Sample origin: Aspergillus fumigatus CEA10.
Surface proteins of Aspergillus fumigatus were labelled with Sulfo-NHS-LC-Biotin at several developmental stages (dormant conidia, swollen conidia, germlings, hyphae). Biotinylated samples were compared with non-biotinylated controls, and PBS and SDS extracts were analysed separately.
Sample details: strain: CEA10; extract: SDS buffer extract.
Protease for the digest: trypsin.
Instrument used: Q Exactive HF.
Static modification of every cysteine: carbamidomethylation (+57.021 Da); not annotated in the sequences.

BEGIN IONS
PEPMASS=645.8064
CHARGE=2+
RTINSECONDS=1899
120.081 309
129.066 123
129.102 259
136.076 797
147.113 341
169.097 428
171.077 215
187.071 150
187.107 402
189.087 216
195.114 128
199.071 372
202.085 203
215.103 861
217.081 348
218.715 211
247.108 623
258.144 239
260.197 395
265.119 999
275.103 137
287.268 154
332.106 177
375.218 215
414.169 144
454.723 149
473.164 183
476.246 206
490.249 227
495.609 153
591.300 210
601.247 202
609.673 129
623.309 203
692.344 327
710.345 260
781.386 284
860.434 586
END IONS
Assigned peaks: 129.102 = y1-H2O, 147.113 = y1, 187.107 = a2, 215.103 = b2, 260.197 = y2, 332.106 = internal DTD, 375.218 = y3, 490.249 = y4, 591.300 = y5, 601.247 = internal PATTN[Deamidated]D, 692.344 = y6, 860.434 = y8
Call: VDTDPATTN[Deamidated]DLK (prob. 98%)
PTMs: deamidation on N9
Theoretical neutral mass: 1289.5987 Da
Precursor mass error: -0.3 ppm
Share of listed intensity explained: 36%
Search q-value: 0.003
Source protein: SAP domain-containing protein (KXV57_007794, A0A229YAC3)
Species: Aspergillus fumigatus